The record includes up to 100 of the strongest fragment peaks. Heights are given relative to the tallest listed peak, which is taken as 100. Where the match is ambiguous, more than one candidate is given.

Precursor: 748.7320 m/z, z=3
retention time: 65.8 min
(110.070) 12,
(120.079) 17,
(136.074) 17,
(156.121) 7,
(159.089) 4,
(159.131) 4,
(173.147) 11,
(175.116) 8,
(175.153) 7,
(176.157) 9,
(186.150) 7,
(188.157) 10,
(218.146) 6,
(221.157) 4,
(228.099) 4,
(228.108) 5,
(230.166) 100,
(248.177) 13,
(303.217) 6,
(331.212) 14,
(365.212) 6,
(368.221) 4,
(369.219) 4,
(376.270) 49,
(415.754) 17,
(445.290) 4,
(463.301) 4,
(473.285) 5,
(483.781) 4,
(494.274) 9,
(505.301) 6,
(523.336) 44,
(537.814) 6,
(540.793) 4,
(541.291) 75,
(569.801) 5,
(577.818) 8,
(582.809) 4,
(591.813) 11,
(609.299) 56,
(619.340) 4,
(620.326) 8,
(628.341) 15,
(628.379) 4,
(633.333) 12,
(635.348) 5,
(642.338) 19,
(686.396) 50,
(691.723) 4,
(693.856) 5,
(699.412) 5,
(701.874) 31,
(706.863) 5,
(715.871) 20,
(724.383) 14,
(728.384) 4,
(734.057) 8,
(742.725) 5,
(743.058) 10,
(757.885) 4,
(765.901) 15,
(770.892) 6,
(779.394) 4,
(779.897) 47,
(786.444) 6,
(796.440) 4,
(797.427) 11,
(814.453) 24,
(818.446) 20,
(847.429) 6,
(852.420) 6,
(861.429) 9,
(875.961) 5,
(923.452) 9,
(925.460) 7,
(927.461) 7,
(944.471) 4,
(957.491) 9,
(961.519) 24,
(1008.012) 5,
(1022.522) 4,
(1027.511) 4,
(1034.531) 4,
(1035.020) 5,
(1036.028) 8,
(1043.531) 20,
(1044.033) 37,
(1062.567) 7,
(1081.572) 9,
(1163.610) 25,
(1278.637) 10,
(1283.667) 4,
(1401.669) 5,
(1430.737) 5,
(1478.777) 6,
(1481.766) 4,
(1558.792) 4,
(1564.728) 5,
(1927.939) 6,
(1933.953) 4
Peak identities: 120.08: F immonium; 136.07: Y immonium; 230.17: intact tag; 303.22: a1; 331.21: b1; 376.27: y1; 445.29: int. DK(tmt)-CO; 473.29: int. DK(tmt); 483.78: b4²⁺; 494.27: b2; 523.34: y2; 541.29: b5²⁺; 582.81: b6-H2O²⁺; 591.81: b6²⁺; 609.30: b3; 633.33: b7-H2O²⁺; 642.34: b7²⁺; 686.40: y3; 706.86: b8-H2O²⁺; 715.87: b8²⁺; 742.73: precursor-H2O³⁺; 743.06: precursor-NH3³⁺; 770.89: b9-H2O²⁺; 779.90: b9²⁺; 796.44: y4-H2O; 797.43: y4-NH3; 814.45: y4; 818.45: y9²⁺; 852.42: b10-H2O²⁺; 861.43: b10²⁺; 875.96: y10²⁺; 957.49: y11²⁺; 961.52: y5; 1062.57: y6; 1081.57: b5; 1163.61: y7; 1278.64: y8; 1283.67: b7; 1430.74: b8; 1558.79: b9
Leading candidate: (tmt)-TYDK(tmt)DTTFQYFK(tmt)
How sure: secure, 99%
PTMs: a TMT 6/10/11-plex tag on the N-terminus, a TMT 6/10/11-plex tag on K4 and a TMT 6/10/11-plex tag on K12 | Molecular formula: C97[13C]12H161N18[15N]3O29 | Error: -15.2 ppm | Source protein: Calcipressin-1 (Rcan1, Q9JHG6) | Position in protein: 91-102 | Species: Mus musculus | Observed mass: 2243.174 Da

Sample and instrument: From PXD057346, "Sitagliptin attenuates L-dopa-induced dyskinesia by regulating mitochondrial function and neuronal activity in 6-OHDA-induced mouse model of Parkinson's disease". Origin (species): Mus musculus. Experimental condition: run type: fraction series; material: striatum; mixed conditions: vehicle + L-dopa and sitagliptin + L-dopa; fraction: fraction 11. The proteins had been digested by trypsin. Peptides were fragmented with HCD and the spectra were recorded on Orbitrap Exploris 240.